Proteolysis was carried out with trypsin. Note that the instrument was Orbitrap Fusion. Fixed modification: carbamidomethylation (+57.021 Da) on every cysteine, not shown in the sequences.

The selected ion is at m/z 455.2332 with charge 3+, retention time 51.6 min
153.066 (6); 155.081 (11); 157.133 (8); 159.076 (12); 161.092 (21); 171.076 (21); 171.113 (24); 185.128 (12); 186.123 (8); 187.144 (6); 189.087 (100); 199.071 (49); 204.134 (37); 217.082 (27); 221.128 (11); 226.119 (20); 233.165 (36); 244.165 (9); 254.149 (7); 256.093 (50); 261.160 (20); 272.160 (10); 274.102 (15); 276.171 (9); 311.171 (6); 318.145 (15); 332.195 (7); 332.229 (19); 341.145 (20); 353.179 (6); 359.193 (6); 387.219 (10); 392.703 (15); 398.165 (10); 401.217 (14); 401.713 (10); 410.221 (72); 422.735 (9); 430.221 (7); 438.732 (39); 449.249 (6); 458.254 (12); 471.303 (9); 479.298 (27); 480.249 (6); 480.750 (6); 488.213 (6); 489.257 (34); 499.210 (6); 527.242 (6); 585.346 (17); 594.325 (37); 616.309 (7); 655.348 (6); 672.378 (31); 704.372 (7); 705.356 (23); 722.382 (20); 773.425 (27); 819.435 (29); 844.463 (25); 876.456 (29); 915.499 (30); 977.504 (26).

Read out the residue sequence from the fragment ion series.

The 3+ precursor at m/z 455.2332 corresponds to a neutral mass of 1362.678 Da.

Reading from the C-terminal end, the y series starts at water plus a proton (19.018):
y2 204.134: +185.116 = tentatively G + K, order unknown
y3 332.229: +128.095 = K
y4 479.298: +147.069 = F
y5 594.325: +115.027 = D
y6 722.382: +128.057 = Q
y7 819.435: +97.053 = P
y8 876.456: +57.021 = G
y9 977.504: +101.048 = T
Step from the last y ion to MH+: 386.18 = a gap, left open

b series, read from the N-terminus, starting from a proton (1.007):
b2 217.082: +216.075 = tentatively D + T, or E + S, order unknown
b3 274.102: +57.020 = G

Across the two ladders, b 274.102 to the complement of y 977.504: 113.09 = L/I

That gives <gap 216.075>GLTGPQDFK<gap 185.116>; these steps do not settle the rest. Each L may be isoleucine.

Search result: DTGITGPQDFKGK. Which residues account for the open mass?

Gap 216.075 -> DT (216.075)
Gap 185.116 -> GK (185.116)
Peptide mass: 1362.678 Da (calculated).

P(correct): 99%
Labelled peaks:
a2 189.087
y7 2+ 410.221
b3-H2O 256.093
b2-H2O 199.071
y8 2+ 438.732
y5 594.325
y2 204.134
y9 2+ 489.257
y7 819.435
y8 876.456
b2 217.082
y4 479.298
y9 977.504
int(GI) 171.113
y6-NH3 705.356
int(PQD) 341.145
y6 722.382
int(PQ) 226.119
y3 332.229
b3 274.102
y7-H2O 2+ 401.217
int(TG) 159.076
int(GP) 155.081
int(TGI) 272.160
int(GPQD) 398.165
int(FK) 276.171
y2-H2O 186.123
int(PQDFK) 616.309
int(TGI-H2O) 254.149
y6-H2O 704.372
y8-NH3 2+ 430.221
y9-H2O 2+ isotope 480.750
int(PQDF) 488.213
b6-H2O 527.242
y9-H2O 2+ 480.249
y6-NH3 2+ 353.179